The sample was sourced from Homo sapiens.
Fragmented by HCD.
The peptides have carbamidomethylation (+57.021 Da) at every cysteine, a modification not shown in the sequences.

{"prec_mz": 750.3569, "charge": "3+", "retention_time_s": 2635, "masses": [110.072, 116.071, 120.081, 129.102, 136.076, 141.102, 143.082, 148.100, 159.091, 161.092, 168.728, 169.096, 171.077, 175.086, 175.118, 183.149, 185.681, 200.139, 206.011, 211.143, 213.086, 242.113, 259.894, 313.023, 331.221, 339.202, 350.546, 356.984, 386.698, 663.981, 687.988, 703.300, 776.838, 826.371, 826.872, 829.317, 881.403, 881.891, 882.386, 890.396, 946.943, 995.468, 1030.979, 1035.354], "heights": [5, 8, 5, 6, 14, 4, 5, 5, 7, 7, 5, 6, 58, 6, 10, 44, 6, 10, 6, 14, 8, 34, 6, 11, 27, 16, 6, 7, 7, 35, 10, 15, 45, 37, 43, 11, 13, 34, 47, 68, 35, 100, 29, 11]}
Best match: STAPIQVFSTYSNEDYDRR
Conf.: 0.99
Elemental formula: C97H145N27O35
Explained intensity: 83%
Bonds covered: 9 of 18
Protein's organism: Homo sapiens
Assigned peaks:
m/z 175.118: y_1
m/z 331.221: y_2
m/z 703.300: y_11^2
m/z 776.838: y_12^2
m/z 826.371: y_13^2
m/z 890.396: y_14^2
m/z 946.943: y_15^2
m/z 995.468: y_16^2
m/z 663.981: y_16^3
m/z 1030.979: y_17^2
m/z 881.403: y_14-18^2
m/z 881.891: y_14-17^2
m/z 171.077: b_2-18
m/z 242.113: b_3-18
m/z 161.092: a_2
m/z 141.102: AP-28 internal
m/z 169.096: AP internal
m/z 183.149: PI-28 internal
m/z 211.143: PI internal
m/z 339.202: PIQ internal
m/z 120.081: immonium F
m/z 136.076: immonium Y
m/z 826.872: y_13^2+i
m/z 882.386: y_14-17^2+i